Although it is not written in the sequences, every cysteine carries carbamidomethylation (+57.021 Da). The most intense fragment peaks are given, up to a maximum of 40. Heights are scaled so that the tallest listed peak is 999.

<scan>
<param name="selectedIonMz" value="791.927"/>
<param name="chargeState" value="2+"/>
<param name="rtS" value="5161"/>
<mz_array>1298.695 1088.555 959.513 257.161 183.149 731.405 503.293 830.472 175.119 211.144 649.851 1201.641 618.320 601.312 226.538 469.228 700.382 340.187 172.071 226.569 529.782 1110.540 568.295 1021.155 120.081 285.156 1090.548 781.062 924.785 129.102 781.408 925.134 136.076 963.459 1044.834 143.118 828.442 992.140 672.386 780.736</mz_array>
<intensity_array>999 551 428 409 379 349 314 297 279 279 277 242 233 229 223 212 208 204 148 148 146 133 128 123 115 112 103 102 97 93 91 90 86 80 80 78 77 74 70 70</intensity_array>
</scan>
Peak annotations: 172.071 b3 | 175.119 y1 | 183.149 internal LP-CO | 211.144 internal LP | 257.161 a4 | 285.156 b4 | 340.187 internal PLE | 469.228 internal PLEE | 503.293 y5 | 568.295 internal PLEEV | 618.320 y6 | 649.851 y12²⁺ | 731.405 y7 | 830.472 y8 | 959.513 y9 | 1088.555 y10 | 1201.641 y11 | 1298.695 y12
Ranked matches:
1. GGGLPLEEVIDTGVAR, secure, 99%
Modified residues: none
Molecular formula: C68H115N19O24
Monoisotopic mass: 1581.8362 Da
Backbone bonds with an ion: 10 of 15
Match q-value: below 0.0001
From protein: Flagellin (Ferpe_1852, H9UEF9)
Measured neutral mass: 1581.839 Da

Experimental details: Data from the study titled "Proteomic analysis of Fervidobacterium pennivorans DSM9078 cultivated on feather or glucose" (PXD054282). Biological source: Fervidobacterium pennivorans DSM 9078. Sample details: strain: DSM 9078; genome: CP003260. Enzyme used for proteolysis: trypsin. Instrument used: Orbitrap Exploris 480.